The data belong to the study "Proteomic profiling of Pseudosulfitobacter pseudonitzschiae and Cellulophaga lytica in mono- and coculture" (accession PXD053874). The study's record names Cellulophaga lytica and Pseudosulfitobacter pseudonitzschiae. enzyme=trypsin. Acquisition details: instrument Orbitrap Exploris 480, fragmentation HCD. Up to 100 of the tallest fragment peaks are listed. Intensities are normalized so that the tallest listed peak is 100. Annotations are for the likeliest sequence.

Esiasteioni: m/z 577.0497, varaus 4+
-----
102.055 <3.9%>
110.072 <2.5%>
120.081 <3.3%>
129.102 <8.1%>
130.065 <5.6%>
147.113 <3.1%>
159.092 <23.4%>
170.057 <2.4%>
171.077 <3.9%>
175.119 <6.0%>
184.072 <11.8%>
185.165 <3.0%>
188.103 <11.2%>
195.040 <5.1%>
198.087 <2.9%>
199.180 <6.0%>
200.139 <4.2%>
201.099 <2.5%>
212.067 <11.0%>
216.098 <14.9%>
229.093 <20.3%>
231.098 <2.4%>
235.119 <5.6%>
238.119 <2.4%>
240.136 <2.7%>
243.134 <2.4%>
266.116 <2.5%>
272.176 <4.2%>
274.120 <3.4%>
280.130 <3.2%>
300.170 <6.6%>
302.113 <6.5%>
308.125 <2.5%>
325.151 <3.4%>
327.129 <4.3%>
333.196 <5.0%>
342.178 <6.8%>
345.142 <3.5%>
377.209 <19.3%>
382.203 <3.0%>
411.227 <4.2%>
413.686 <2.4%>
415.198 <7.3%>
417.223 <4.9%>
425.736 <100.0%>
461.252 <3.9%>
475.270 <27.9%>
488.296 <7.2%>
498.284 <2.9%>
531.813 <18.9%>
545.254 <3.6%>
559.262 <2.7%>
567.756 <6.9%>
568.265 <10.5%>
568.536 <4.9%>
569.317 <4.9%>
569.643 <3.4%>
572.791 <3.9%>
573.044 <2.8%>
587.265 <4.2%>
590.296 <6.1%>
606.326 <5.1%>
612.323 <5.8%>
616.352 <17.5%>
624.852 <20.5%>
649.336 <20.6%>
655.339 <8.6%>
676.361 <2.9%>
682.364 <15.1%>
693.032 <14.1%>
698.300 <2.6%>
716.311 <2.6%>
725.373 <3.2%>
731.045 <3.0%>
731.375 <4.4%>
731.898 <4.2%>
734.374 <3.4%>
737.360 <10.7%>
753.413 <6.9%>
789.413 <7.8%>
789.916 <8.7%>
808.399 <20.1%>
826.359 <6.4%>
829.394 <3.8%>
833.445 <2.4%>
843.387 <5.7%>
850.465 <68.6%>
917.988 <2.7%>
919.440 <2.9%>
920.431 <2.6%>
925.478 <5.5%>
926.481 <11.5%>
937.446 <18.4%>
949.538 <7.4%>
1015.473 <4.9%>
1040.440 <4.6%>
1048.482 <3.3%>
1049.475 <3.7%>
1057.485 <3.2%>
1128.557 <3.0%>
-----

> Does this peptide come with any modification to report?
The answer is no.

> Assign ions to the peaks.
175.119,y1
488.296,y4
616.352,y5
753.413,y6
377.209,y6++
850.465,y7
425.736,y7++
949.538,y8
475.270,y8++
531.813,y9++
624.852,y10++
682.364,y11++
731.898,y12++
789.413,y13++
917.988,y15++
612.323,y15+++
655.339,y16+++
693.032,y17+++
731.045,y18+++
229.093,b2
342.178,b3
843.387,b7
1057.485,b9
300.170,y5-NH3++
833.445,y7-NH3
417.223,y7-NH3++
212.067,b2-NH3
325.151,b3-NH3
826.359,b7-NH3
413.686,b7-NH3++
201.099,a2
572.791,prec-NH3++++
235.119,int PH
243.134,int LE
274.120,int DW-CO
302.113,int DW
415.198,int DWL
102.055,imm. E
110.072,imm. H
159.092,imm. W
573.044,prec-NH3++++ 13C
731.375,y18+++ 13C
789.916,y13++ 13C

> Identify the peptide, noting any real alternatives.
NNLEEKDVDWLVPHQANKR [0.99]
Apparently also in the isolation window: NTEAFEQWK [z=2] - y1 147.113, b2 216.098, b3 345.142, y3 461.252, y4 590.296, y5 737.360, y6 808.399, y7 937.446